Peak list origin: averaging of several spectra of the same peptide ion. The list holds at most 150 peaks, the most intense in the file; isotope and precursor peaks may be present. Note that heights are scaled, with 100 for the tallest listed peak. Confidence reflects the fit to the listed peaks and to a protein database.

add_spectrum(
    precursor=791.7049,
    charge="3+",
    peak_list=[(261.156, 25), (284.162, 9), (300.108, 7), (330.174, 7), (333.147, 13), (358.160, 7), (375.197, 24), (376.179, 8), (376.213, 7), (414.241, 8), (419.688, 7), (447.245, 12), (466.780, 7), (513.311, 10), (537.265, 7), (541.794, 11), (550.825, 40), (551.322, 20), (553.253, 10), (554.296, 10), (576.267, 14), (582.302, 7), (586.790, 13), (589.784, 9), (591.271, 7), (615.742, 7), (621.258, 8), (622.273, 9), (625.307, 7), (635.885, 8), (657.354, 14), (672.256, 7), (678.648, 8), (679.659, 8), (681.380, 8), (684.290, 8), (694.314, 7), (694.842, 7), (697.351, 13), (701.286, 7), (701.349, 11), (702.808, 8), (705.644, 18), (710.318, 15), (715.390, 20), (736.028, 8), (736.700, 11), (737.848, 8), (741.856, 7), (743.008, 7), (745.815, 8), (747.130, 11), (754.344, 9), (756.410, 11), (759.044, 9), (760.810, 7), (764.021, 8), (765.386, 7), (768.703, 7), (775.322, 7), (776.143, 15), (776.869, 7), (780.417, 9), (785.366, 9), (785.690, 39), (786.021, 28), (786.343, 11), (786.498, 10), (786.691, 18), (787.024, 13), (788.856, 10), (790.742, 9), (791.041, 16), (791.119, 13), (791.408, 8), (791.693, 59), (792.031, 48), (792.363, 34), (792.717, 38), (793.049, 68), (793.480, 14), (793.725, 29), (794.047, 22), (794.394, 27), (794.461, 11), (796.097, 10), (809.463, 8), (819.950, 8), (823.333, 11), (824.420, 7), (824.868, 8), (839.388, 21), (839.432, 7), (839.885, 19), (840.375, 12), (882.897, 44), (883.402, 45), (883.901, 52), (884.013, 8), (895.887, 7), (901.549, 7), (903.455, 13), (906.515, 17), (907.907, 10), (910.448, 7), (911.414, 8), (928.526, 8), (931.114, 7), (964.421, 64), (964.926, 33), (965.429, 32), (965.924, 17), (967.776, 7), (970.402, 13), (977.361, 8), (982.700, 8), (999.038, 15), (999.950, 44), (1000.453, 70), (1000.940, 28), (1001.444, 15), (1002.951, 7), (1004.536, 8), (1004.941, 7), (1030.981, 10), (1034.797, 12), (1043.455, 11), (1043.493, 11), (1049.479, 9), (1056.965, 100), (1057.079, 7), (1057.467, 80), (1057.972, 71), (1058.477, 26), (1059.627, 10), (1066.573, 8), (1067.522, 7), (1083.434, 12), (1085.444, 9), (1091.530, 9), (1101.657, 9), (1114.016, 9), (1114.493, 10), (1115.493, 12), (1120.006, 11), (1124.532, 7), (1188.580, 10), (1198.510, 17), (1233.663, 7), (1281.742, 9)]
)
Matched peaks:
261.156 → b_2+
375.197 → b_3+
376.179 → internal FLD
419.688 → y_6++
694.314 → b_12-NH3++
710.318 → y_5+
785.690 → prec-H2O+++
786.021 → prec-H2O+++ M+1
786.343 → prec-H2O+++ M+2
786.691 → prec-H2O+++ M+3
788.856 → y_12++
791.693 → prec+++
792.031 → prec+++ M+1
792.363 → prec+++ M+2
839.388 → y_13++
839.885 → y_13++ M+1
840.375 → y_13++ M+2
882.897 → y_14++
883.402 → y_14++ M+1
883.901 → y_14++ M+2
910.448 → b_8+
964.421 → y_15++
964.926 → y_15++ M+1
965.429 → y_15++ M+2
965.924 → y_15++ M+3
999.950 → y_16++
1000.453 → y_16++ M+1
1000.940 → y_16++ M+2
1001.444 → y_16++ M+3
1056.965 → y_17++
1057.467 → y_17++ M+1
1057.972 → y_17++ M+2
1058.477 → y_17++ M+3
Peptide: FLNAYSTLEHLDMQFLDC[Carbamidomethyl]R (probable, 90%)
PTMs: carbamidomethylation on C18
Elemental formula: C105H157N27O32S2
Monoisotopic mass: 2372.0929 Da
Share of listed intensity explained: 46%
Bonds covered: 9 of 18
Order not fixed by the main ion series: F1-L2, E9-M13, F15-R19

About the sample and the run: Sample origin: Zea mays. How were the ions fragmented? By CID.